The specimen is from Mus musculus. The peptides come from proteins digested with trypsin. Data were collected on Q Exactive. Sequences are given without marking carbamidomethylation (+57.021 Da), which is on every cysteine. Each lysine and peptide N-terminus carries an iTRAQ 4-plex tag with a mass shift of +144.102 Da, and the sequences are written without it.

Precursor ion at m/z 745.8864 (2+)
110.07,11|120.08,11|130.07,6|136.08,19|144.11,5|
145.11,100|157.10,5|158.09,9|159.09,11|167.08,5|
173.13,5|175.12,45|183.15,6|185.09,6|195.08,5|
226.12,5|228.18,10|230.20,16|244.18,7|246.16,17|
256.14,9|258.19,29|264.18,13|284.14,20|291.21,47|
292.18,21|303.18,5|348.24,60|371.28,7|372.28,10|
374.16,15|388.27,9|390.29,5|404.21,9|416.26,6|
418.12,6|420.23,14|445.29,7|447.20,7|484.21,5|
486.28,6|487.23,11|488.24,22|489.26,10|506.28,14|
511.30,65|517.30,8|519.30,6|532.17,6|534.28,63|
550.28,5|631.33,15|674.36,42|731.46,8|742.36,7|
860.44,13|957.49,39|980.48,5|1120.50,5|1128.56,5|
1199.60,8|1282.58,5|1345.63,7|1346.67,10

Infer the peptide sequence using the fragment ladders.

The neutral mass of the precursor (m/z 745.8864, 2+) is 1489.758 Da.

The y-ion series, read from the C-terminus, with a start of 19.018 (water plus a proton):
y1 291.21: +272.19 = K(+144.10)
y2 348.24: +57.03 = G
y3 511.30: +163.06 = Y
y4 674.36: +163.06 = Y
y5 860.44: +186.08 = W
y6 957.49: +97.05 = P
y8 1128.56: +171.07 = perhaps G + N (order unknown)
y9 1199.60: +71.04 = A
The whole peptide (MH+) lies 291.17 above the last y ion, matching F with the terminal +144.10

In the b series, reading runs from the N-terminus and begins at a proton (1.007):
b1 292.18: +291.17 = F with the terminal +144.10
b 420.23: +128.05 = perhaps Q, or A + G (order unknown)
b 534.28: +114.05 = N
b 631.33: +97.05 = P
b 980.48: +349.15 = perhaps W + Y (order unknown)
Delta mass, final b ion to full peptide (MH+ minus water): 492.27 = a gap, left open

Joining the ladders at b 420.23 and y 1128.56: 57.02 = G

The spectrum is assigned to FAGNPWYYGK, calculated mass 1489.760 Da.

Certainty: near certain, 99%
Peak assignments: 120.08 is imm. F, 136.08 is imm. Y, 145.11 is cleaved tag, 159.09 is imm. W, 256.14 is PW-CO internal, 264.18 is a1, 284.14 is PW internal, 291.21 is y1, 292.18 is b1, 348.24 is y2, 420.23 is b3, 447.20 is PWY internal, 506.28 is a4, 511.30 is y3, 534.28 is b4, 631.33 is b5, 674.36 is y4, 860.44 is y5, 957.49 is y6, 980.48 is b7, 1128.56 is y8, 1199.60 is y9